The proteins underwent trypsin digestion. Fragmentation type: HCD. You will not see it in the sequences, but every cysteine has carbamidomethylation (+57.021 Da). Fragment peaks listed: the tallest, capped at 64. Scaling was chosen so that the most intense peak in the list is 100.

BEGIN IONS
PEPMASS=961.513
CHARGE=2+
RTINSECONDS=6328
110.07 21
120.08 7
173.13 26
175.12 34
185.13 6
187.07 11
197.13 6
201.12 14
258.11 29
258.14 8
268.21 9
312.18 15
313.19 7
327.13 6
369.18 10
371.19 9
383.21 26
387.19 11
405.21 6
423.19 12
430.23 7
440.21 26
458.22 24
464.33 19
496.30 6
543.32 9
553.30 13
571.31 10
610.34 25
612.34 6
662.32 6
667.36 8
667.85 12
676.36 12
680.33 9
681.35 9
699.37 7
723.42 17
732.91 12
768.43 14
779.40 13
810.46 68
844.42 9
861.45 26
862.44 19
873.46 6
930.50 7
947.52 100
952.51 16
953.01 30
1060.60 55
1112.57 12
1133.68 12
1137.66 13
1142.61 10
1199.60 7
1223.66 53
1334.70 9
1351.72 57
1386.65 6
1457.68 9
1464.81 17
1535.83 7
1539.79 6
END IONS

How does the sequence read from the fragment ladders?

The neutral mass is 1921.011 Da for the 2+ precursor at m/z 961.513.

y ladder from the C-terminus, baseline water + proton = 19.018:
y1 175.12: +156.10 = R
y2 312.18: +137.06 = H
y3 383.21: +71.03 = A
y4 496.30: +113.09 = L/I
y5 610.34: +114.04 = N
y6 723.42: +113.08 = L/I
y7 810.46: +87.04 = S
y8 947.52: +137.06 = H
y9 1060.60: +113.08 = L/I
y10 1223.66: +163.06 = Y
y11 1351.72: +128.06 = Q
y12 1464.81: +113.09 = L/I
y13 1535.83: +71.02 = A
From: last y ion; to: whole peptide (MH+); difference: 386.19 = unidentified residues

From a start of one proton (1.007), the b ions read from the N-terminal end:
b2 201.12: +200.11 = a gap (could be L/I + S, or T + V, in either order)
b3 258.14: +57.02 = G
b4 387.19: +129.05 = E
b5 458.22: +71.03 = A
b6 571.31: +113.09 = L/I
b7 699.37: +128.06 = Q
b(n) 1112.57: +413.20 = unidentified residues
b(n) 1199.60: +87.03 = S

These steps get as far as (200.11 Da)GEALQYLHSLNLAHR, leaving the gaps open. Each L may be isoleucine.

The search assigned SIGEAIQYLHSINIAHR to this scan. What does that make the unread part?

200.11: SI, 200.116 by calculation
Total: 1921.017 Da calculated, 1921.011 Da from the precursor.

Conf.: almost certain, 99%
Assigned peaks:
175.12,y1 +R
312.18,y2 +H
383.21,y3 +A
496.30,y4 +I
610.34,y5 +N
723.42,y6 +I
810.46,y7 +S
947.52,y8 +H
1060.60,y9 +L
1223.66,y10 +Y
612.34,y10 2+
1351.72,y11 +Q
676.36,y11 2+
1464.81,y12 +I
732.91,y12 2+
1535.83,y13 +A
768.43,y13 2+
861.45,y15 2+ +GE
201.12,b2 +SI
258.14,b3 +G
387.19,b4 +E
458.22,b5 +A
571.31,b6 +I
699.37,b7 +Q
1112.57,b10 +YLH
1199.60,b11 +S
930.50,y8-NH3
1334.70,y11-NH3
667.36,y11-H2O 2+
667.85,y11-NH3 2+
369.18,b4-H2O
440.21,b5-H2O
553.30,b6-H2O
681.35,b7-H2O
844.42,b8-H2O
173.13,a2
430.23,a5
543.32,a6
952.51,prec-H2O 2+
953.01,prec-NH3 2+
185.13,int(AI)
187.07,int(GE)
258.11,int(GEA)
313.19,int(AIQ)
371.19,int(IGEA)
405.21,int(IQY)
110.07,immonium H